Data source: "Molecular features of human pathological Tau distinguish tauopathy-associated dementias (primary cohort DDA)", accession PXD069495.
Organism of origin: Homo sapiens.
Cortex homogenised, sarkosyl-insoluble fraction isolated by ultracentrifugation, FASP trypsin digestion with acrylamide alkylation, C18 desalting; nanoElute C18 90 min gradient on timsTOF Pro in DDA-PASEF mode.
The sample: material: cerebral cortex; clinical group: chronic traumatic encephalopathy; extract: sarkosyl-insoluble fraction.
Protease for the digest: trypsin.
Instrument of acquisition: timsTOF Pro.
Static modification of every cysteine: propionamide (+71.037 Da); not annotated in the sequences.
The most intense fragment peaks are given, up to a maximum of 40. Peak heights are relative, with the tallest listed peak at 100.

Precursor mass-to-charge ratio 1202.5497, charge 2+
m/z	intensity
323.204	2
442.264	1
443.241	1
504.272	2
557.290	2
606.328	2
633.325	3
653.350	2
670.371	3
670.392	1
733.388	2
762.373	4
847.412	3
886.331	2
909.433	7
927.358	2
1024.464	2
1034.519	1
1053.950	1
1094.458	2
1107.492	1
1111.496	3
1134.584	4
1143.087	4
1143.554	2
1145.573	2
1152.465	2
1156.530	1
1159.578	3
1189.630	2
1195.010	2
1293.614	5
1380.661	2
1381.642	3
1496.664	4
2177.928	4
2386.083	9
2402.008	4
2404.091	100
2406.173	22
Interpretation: ILAGDYEFDSPYWDDISQAAK [highly likely]
PTMs: none
Monoisotopic mass: 2403.0907 Da
Share of listed intensity explained: 61%
Cleavages seen: 9 of 20
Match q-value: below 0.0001
Protein: CaM kinase-like vesicle-associated protein (CAMKV, Q8NCB2)
Location: 240-260
Taxon: Homo sapiens
Neutral mass: 2403.085 Da
Peaks accounted for: {"504.272": "y5+", "847.412": "y8+ +DDI", "1293.614": "y11+ +PYW", "1380.661": "y12+ +S", "1053.950": "y18++", "2177.928": "y19+ +A", "633.325": "b6+", "762.373": "b7+ +E", "909.433": "b8+ +F", "1024.464": "b9+ +D", "1111.496": "b10+ +S", "2404.091": "prec+"}